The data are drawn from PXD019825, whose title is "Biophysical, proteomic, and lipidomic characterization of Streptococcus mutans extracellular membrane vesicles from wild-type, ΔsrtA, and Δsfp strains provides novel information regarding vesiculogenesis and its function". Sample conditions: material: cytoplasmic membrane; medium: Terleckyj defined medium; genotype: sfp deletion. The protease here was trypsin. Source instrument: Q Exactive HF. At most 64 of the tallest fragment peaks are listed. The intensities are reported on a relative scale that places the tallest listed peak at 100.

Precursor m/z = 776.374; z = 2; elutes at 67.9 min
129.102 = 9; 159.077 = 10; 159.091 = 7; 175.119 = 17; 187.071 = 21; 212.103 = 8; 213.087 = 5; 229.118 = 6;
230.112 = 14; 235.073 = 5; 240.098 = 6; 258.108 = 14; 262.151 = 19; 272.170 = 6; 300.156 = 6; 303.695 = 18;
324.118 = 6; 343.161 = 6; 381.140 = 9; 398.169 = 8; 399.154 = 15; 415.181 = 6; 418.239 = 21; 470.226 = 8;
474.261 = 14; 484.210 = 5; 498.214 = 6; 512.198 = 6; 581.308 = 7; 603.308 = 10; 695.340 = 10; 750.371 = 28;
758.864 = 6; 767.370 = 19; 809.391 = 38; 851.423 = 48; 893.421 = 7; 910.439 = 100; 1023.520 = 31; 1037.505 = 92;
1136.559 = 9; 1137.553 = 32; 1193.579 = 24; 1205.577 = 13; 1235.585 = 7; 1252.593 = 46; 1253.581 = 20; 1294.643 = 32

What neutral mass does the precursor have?
Multiplying (m/z − 1.00728) by 2 gives a neutral mass of 1550.733 Da.

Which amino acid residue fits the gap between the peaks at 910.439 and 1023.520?
Gap of 113.081 observed, consistent with residue mass 113.084 for leucine or isoleucine (L/I).

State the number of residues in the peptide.
The peptide has 14 residues.

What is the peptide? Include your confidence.
DAIDNLTNNYGVSR, probability 99%

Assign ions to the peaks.
- 159.077: a2
- 175.119: y1
- 187.071: b2
- 229.118: int(ID)
- 262.151: y2
- 300.156: b3
- 343.161: int(IDN)
- 415.181: b4
- 418.239: y4
- 512.198: b5-NH3
- 581.308: y5
- 695.340: y6
- 767.370: parent-H2O++
- 809.391: y7
- 910.439: y8
- 1023.520: y9
- 1252.593: y11

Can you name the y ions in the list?
y1, y2, y4, y5, y6, y7, y8, y9 and y11.

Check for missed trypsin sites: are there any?
No.

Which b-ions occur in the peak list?
b2, b3 and b4.